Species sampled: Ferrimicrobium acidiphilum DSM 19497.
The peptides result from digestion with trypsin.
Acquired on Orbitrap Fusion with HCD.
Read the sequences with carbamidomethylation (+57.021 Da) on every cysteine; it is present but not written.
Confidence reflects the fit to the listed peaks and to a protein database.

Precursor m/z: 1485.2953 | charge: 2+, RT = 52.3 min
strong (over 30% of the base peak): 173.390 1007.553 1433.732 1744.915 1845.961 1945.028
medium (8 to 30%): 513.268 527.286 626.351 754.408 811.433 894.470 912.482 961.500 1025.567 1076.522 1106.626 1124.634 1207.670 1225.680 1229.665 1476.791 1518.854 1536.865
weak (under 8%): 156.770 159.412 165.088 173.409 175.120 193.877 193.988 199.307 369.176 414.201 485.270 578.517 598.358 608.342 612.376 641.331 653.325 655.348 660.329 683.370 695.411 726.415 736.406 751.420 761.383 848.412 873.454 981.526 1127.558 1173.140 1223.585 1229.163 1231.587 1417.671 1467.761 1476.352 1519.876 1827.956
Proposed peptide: VGEGAVIGAGTIVTPTIPIFDLSTGEELGR, 0.99
Mods: none | Calculated mass: 2968.5757 Da | Share of listed intensity explained: 80% | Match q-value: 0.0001 | Taxon: Ferrimicrobium acidiphilum | Neutral mass: 2968.576 Da | Residues the ladder does not order: V1-A5, P15-I17, P18-I19, G25-G29
Annotation: 175.120 (y_1); 414.201 (b_5); 485.270 (a_6); 513.268 (b_6); 598.358 (a_7); 608.342 (b_7-18); 626.351 (b_7); 660.329 (y_6); 683.370 (b_8); 726.415 (a_9); 736.406 (b_9-18); 754.408 (b_9); 761.383 (y_7); 811.433 (b_10); 848.412 (y_8); 894.470 (b_11-18); 912.482 (b_11); 961.500 (y_9); 1007.553 (b_12-18); 1025.567 (b_12); 1076.522 (y_10); 1106.626 (b_13-18); 1124.634 (b_13); 1207.670 (b_14-18); 1223.585 (y_11); 1225.680 (b_14); 1229.163 (y_24^2+); 1229.665 (y_24^2+ isotope); 1433.732 (y_13); 1476.791 (precursor-17^2+); 1518.854 (b_17-18); 1536.865 (b_17); 1744.915 (y_16); 1827.956 (y_17-18); 1845.961 (y_17); 1945.028 (y_18)